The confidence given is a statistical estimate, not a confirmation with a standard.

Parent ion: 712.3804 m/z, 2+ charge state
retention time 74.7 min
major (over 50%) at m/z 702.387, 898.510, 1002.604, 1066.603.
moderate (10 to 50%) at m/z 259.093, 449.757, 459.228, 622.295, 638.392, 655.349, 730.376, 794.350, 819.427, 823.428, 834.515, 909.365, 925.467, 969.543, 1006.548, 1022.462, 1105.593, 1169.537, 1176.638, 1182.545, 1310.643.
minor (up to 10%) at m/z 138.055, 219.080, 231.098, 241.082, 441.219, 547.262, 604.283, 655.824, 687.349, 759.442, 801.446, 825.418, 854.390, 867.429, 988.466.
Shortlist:
1) EEVPAPVPM[Oxidation]TLPK (firm)
Molecular formula: C64H106N14O20S | Monoisotopic mass: 1422.7429 Da | Precursor error: +2.4 ppm | Explained intensity: 57% | Bonds covered: 6 of 12 | Organism: Toxoplasma gondii | Residues the ladder does not order: P6-V7, M9-K13
Ion assignments: 231.10 -> a(2), 241.08 -> b(2)-H2O, 259.09 -> b(2), 441.22 -> int(PVPM[Oxidation]), 449.76 -> y(8)^2+, 459.23 -> int(PM[Oxidation]TL), 638.39 -> y(6)-CH4SO, 655.35 -> int(PVPM[Oxidation]TL), 702.39 -> y(6), 819.43 -> b(8), 834.52 -> y(8)-CH4SO, 898.51 -> y(8), 969.54 -> y(9), 1002.60 -> y(10)-CH4SO, 1066.60 -> y(10)

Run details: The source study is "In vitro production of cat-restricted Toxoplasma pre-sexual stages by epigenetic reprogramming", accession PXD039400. The study's record names Homo sapiens and Toxoplasma gondii RH. Recorded for this sample: strain: RH AP2XII-1 mAID / AP2XI-2 mAID; material: infected human foreskin fibroblast cells; genotype: AP2XII-1 and AP2XI-2 conditional double knockdown (auxin-inducible degron); treatment: indole-3-acetic acid (AP2 depletion); time: 48 h; medium: DMEM with 10% fetal bovine serum. The proteins were cleaved with trypsin. Run on Q Exactive HF.